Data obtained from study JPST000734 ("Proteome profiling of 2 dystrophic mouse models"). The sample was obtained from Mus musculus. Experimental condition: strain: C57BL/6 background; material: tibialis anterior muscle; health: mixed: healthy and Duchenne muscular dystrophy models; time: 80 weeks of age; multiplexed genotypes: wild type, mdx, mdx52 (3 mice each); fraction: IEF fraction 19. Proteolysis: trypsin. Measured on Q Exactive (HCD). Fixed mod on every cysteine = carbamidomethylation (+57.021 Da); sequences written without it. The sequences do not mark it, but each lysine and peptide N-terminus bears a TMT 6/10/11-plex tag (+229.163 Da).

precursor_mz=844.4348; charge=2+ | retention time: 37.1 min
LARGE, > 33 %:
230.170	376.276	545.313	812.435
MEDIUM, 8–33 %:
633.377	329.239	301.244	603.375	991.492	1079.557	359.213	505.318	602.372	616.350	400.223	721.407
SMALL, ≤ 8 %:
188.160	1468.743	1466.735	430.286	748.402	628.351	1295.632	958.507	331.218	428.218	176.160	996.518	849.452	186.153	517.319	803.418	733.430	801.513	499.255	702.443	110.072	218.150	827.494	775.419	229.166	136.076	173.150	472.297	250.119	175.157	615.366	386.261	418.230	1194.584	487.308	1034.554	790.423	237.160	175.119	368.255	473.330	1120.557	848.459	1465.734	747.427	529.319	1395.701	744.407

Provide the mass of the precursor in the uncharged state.
Multiplying (m/z − 1.00728) by 2 gives a neutral mass of 1686.855 Da.

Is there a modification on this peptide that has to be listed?
Modified: yes (oxidation on M4).

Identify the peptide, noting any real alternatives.
VTDM[Oxidation]FTDQEK
Confidence in the match: 0.99
Alternatives: nothing close

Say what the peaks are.
230.17 cleaved tag, 376.28 y1, 545.31 b3, 812.44 p-CH4SO++, 633.38 y3, 329.24 b1, 301.24 a1, 991.49 b7-CH4SO, 1079.56 y7-CH4SO, 505.32 y2, 616.35 y3-NH3, 430.29 b2, 748.40 y4, 628.35 b4-CH4SO, 1295.63 y9-CH4SO, 996.52 y6, 849.45 y5, 517.32 a3, 775.42 b5-CH4SO, 615.37 y3-H2O, 1194.58 y8-CH4SO, 487.31 y2-H2O

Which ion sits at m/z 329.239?
m/z: 329.239 | Ion: b1 | Description: the first residue (V), charge 1+